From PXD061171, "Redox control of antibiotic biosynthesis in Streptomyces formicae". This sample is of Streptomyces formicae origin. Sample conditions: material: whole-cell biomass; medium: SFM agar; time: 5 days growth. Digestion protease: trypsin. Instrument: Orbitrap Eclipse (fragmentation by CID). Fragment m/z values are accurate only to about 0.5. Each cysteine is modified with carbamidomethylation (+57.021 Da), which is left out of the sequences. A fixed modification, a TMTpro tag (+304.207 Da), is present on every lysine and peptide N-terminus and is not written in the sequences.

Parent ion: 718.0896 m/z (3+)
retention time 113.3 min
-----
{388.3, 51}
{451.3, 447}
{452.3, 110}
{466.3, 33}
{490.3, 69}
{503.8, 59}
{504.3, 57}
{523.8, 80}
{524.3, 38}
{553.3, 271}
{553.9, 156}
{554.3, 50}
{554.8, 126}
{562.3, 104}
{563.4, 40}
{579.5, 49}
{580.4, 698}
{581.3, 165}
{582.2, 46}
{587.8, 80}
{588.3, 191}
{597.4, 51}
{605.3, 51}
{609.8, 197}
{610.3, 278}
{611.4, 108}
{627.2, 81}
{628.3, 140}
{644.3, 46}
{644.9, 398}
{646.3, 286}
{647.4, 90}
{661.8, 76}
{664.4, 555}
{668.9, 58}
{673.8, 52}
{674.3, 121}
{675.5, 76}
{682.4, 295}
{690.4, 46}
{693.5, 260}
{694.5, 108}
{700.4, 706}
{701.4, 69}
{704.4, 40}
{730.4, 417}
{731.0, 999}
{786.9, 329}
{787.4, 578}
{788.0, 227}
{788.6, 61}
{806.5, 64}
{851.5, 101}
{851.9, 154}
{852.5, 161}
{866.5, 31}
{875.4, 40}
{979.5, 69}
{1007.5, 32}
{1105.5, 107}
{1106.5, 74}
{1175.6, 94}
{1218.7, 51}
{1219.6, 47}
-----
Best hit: DILDNMVLQLLEK, 0.99
PTMs: only the fixed ones
Monoisotopic mass: 2151.2470 Da
Backbone bonds with an ion: 9 of 12
Protein: ATP-dependent zinc metalloprotease FtsH (ftsH, A0A291QCN8)
Neutral mass: 2151.247 Da
Stretches of unproven order: D1-L3, D4-N5
What each peak is:
-----
{388.3, 51} "?"
{451.3, 447} "y1"
{452.3, 110} "y1 13C"
{466.3, 33} "?"
{490.3, 69} "?"
{503.8, 59} "b6 2+"
{504.3, 57} "?"
{523.8, 80} "?"
{524.3, 38} "y6 2+"
{553.3, 271} "b7 2+"
{553.9, 156} "?"
{554.3, 50} "?"
{554.8, 126} "?"
{562.3, 104} "y2-H2O"
{563.4, 40} "?"
{579.5, 49} "?"
{580.4, 698} "y2"
{581.3, 165} "y2 13C"
{582.2, 46} "?"
{587.8, 80} "?"
{588.3, 191} "?"
{597.4, 51} "?"
{605.3, 51} "?"
{609.8, 197} "?"
{610.3, 278} "b8 2+"
{611.4, 108} "?"
{627.2, 81} "?"
{628.3, 140} "b3-H2O"
{644.3, 46} "?"
{644.9, 398} "?"
{646.3, 286} "b3"
{647.4, 90} "b3 13C"
{661.8, 76} "?"
{664.4, 555} "?"
{668.9, 58} "?"
{673.8, 52} "?"
{674.3, 121} "b9 2+"
{675.5, 76} "?"
{682.4, 295} "?"
{690.4, 46} "?"
{693.5, 260} "y3"
{694.5, 108} "y3 13C"
{700.4, 706} "?"
{701.4, 69} "?"
{704.4, 40} "?"
{730.4, 417} "b10 2+"
{731.0, 999} "?"
{786.9, 329} "?"
{787.4, 578} "b11 2+"
{788.0, 227} "?"
{788.6, 61} "?"
{806.5, 64} "y4"
{851.5, 101} "?"
{851.9, 154} "b12 2+"
{852.5, 161} "?"
{866.5, 31} "?"
{875.4, 40} "b5"
{979.5, 69} "?"
{1007.5, 32} "?"
{1105.5, 107} "b7"
{1106.5, 74} "b7 13C"
{1175.6, 94} "?"
{1218.7, 51} "b8"
{1219.6, 47} "b8 13C"
-----